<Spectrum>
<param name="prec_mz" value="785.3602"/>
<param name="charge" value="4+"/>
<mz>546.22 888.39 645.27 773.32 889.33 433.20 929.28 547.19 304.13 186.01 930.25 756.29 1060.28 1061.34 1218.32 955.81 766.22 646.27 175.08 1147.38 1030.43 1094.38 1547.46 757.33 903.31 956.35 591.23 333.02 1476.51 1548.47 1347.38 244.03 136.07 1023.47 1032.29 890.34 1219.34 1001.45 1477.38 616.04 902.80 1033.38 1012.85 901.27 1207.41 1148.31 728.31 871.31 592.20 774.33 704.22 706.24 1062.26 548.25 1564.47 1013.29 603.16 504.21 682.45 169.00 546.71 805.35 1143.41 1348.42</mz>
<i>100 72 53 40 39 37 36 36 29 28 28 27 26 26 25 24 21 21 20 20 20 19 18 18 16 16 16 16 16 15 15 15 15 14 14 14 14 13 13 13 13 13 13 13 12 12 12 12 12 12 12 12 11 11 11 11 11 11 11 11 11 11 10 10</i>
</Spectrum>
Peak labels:
175.08 y1
304.13 y2
433.20 y3
546.22 y4
645.27 y5
773.32 y6
888.39 y7
1001.45 y8
603.16 b5
766.22 b6
929.28 b7
1060.28 b8
1147.38 b9
1218.32 b10
1347.38 b11
1476.51 b12
1547.46 b13
1012.85 b17^2
756.29 y6-NH3
871.31 y7-NH3
901.27 a7
1032.29 a8
902.80 b15^2 or b23^3
136.07 immonium Y
646.27 y5 M+1
889.33 y7 M+1
1148.31 b9 M+1
1219.34 b10 M+1
1348.42 b11 M+1
1477.38 b12 M+1
1548.47 b13 M+1
Putative peptide: DTDRDYYMSAEEAKEYGLIDQVIEER
Probability correct: 0.99
Precursor mass error: -0.6 ppm; Matched intensity: 60%; Bond coverage: 18 of 25; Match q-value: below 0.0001; Protein match: ATP-dependent Clp protease proteolytic subunit (clpP, Q116I0); Protein positions: 171-196; Order taken from the database: D1-D5, K14-G17

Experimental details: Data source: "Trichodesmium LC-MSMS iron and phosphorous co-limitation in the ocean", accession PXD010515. Organism(s): Trichodesmium erythraeum IMS101. The sample: strain: IMS101. Digestion enzyme: trypsin. The mass spectrometer used for acquisition was Orbitrap Fusion. MS2 resolution: low (0.5 m/z tolerance).